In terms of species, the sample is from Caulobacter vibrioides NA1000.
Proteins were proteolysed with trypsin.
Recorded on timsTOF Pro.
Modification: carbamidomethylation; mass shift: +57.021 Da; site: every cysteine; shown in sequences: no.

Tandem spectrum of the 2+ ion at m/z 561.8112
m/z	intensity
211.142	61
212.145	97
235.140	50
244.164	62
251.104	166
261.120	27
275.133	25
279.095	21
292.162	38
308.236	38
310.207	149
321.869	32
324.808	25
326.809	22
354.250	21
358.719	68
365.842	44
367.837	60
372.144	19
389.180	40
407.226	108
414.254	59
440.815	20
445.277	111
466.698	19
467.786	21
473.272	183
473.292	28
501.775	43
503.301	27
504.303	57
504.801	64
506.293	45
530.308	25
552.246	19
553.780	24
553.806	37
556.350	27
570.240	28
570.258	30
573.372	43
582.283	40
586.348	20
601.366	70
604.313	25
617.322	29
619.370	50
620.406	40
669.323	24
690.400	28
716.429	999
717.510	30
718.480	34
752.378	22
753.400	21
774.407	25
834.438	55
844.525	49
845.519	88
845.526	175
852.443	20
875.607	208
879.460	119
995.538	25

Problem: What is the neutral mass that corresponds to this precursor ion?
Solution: The value is 1121.608 Da, the product of (m/z − 1.00728) and 2.

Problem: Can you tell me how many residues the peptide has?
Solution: Peptide length = 9 residues.

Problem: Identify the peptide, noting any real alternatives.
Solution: DYKPIVYPK, near certain

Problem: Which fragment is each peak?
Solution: y2+ +PK (244.164), y3+ +Y (407.226), y4+ +V (506.293), y5+ +I (619.370), y6+ +P (716.429), y6++ (358.719), y7+ +K (844.525), y8++ +Y (504.303), b2+ +DY (279.095), b5+ +KPI (617.322), b7+ +VY (879.460), y7-NH3++ (414.254), b3-H2O+ (389.180), a2+ (251.104), int PI (211.142), int YP (261.120), int YK (292.162), int PIV (310.207), int PIVY (473.272), y8++ M+1 (504.801)